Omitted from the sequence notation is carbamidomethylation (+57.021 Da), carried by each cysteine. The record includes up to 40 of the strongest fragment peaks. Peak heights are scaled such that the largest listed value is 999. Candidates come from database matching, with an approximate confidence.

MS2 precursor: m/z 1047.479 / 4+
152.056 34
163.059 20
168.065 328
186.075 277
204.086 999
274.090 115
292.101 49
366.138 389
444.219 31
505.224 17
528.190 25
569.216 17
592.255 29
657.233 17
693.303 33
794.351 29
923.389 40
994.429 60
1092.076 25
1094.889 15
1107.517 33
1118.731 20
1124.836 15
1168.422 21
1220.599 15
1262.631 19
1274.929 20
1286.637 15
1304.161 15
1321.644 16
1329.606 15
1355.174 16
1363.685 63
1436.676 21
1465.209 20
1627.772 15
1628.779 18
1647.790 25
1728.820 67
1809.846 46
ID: ADDKFVNVTIVTILAETTSDNEK plus an N-glycan near 1664 Da; its composition is open (confidence 0.90)
Interpreted peaks: {"168.065": "ox HexNAc-2H2O", "186.075": "ox HexNAc-H2O", "204.086": "ox HexNAc", "366.138": "ox HexHexNAc", "505.224": "y4", "528.190": "ox Hex2HexNAc", "592.255": "y5", "693.303": "y6", "794.351": "y7", "923.389": "y8", "994.429": "y9", "1107.517": "y10", "1220.599": "y11", "1321.644": "y12", "1363.685": "Y1(2+)", "1465.209": "Y2(2+)"}

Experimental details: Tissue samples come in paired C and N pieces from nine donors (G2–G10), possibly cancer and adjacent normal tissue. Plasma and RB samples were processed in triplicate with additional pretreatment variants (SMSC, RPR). For digestion, trypsin was used. Fragmented by HCD.